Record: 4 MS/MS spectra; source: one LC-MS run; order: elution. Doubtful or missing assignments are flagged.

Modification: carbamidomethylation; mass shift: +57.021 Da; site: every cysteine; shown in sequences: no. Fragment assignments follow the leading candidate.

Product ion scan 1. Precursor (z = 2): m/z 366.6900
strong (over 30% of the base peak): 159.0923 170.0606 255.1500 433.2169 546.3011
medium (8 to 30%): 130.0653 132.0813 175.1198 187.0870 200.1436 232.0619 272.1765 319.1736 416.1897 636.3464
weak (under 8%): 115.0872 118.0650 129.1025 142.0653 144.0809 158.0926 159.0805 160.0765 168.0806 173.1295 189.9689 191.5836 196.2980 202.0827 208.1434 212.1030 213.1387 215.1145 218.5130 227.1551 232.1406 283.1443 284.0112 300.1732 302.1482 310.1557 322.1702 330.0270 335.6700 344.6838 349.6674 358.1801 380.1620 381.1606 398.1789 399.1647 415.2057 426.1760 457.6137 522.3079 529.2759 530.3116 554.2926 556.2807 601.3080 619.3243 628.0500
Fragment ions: 175.1198 is y1 | 232.1406 is y2 | 319.1736 is y3 | 433.2169 is y4 | 546.3011 is y5 | 300.1732 is b2 | 158.0926 is y1-NH3 | 215.1145 is y2-NH3 | 302.1482 is y3-NH3 | 415.2057 is y4-H2O | 416.1897 is y4-NH3 | 529.2759 is y5-NH3 | 272.1765 is a2 | 358.1801 is prec-NH3++ | 202.0827 is internal NS | 159.0923 is immonium W
Suggested sequence: WLNSGR
Conf.: highly likely
Not ruled out: none in contention

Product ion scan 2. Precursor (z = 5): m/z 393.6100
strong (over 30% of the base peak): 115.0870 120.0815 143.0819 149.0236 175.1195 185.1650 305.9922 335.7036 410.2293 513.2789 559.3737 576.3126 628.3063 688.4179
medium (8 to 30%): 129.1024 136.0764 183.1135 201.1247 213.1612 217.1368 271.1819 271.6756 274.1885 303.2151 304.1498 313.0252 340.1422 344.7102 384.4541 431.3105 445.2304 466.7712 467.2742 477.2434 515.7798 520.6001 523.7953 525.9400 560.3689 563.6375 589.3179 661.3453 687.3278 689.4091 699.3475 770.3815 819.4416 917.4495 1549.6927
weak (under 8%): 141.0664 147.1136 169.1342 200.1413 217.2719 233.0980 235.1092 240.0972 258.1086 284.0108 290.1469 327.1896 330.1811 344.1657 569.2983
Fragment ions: 175.1195 is y1 | 303.2151 is y2 | 431.3105 is y3 | 559.3737 is y4 | 688.4179 is y5 | 344.7102 is y5++ | 410.2293 is y6++ | 466.7712 is y7++ | 523.7953 is y8++ | 143.0819 is b2 | 258.1086 is b3 | 770.3815 is b7 | 917.4495 is b8 | 271.6756 is y4-NH3++ | 335.7036 is y5-H2O++ | 240.0972 is b3-H2O | 115.0870 is a2 | 513.2789 is internal DLRQ | 120.0815 is immonium F | 467.2742 is y7++ 13C
Suggested sequence: AADLRQDFNLMEQKKR via the M+1 peak
Conf.: highly likely
Not ruled out: none in contention

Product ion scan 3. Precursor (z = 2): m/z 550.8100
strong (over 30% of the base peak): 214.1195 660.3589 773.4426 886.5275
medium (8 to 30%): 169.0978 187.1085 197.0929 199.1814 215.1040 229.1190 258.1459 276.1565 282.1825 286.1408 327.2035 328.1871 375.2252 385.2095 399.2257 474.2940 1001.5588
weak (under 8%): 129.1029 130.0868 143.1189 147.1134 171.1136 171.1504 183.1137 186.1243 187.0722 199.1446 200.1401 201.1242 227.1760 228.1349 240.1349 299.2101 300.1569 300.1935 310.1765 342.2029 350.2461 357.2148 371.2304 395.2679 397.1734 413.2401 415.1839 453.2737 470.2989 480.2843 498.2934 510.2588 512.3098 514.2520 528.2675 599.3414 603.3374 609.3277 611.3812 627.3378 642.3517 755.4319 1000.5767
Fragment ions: 147.1134 is y1 | 276.1565 is y2 | 375.2252 is y3 | 474.2940 is y4 | 603.3374 is y5 | 660.3589 is y6 | 773.4426 is y7 | 886.5275 is y8 | 1001.5588 is y9 | 215.1040 is b2 | 328.1871 is b3 | 498.2934 is b5 | 627.3378 is b6 | 129.1029 is y1-H2O | 130.0868 is y1-NH3 | 258.1459 is y2-H2O | 357.2148 is y3-H2O | 642.3517 is y6-H2O | 755.4319 is y7-H2O | 197.0929 is b2-H2O | 310.1765 is b3-H2O | 480.2843 is b5-H2O | 609.3277 is b6-H2O | 187.1085 is a2 | 300.1935 is a3 | 470.2989 is a5 | 599.3414 is a6 | 143.1189 is internal LG-CO | 171.1136 is internal LG | 171.1504 is internal VV-CO | 187.0722 is internal GE | 199.1446 is internal VV | 199.1814 is internal IL-CO | 201.1242 is internal N[Deamidated]I-CO | 227.1760 is internal IL | 229.1190 is internal N[Deamidated]I | 286.1408 is internal GEV | 300.1569 is internal LGE | 342.2029 is internal N[Deamidated]IL | 385.2095 is internal GEVV | 399.2257 is internal N[Deamidated]ILG | 413.2401 is internal ILGE
Suggested sequence: VN[Deamidated]ILGEVVEK
Conf.: highly likely
Not ruled out: none in contention

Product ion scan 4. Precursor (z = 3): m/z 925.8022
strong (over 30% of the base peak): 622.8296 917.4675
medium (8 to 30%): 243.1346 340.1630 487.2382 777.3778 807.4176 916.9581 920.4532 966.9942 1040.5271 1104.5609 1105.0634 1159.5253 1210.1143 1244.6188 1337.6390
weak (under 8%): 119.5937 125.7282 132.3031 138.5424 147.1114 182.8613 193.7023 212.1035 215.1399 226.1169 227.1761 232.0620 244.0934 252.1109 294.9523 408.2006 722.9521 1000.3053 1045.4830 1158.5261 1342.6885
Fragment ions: 147.1114 is y1 | 1244.6188 is y10 | 622.8296 is y10++ | 917.4675 is y15++ | 966.9942 is y16++ | 1040.5271 is y17++ | 1104.5609 is y18++ | 1210.1143 is y20++ | 243.1346 is b2 | 215.1399 is a2 | 212.1035 is internal NP | 244.0934 is internal EN | 340.1630 is internal PNQ | 1105.0634 is y18++ 13C
Suggested sequence: IENPNQFVPLYTDPQEVLEMRN[Deamidated]K
Conf.: more likely than not
Not ruled out: IENPNQFVPLYTDPQ[Deamidated]EVLEMRNK (less likely)

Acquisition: In terms of species, the sample is from Homo sapiens. The proteins were cleaved with trypsin. The method of fragmentation was HCD.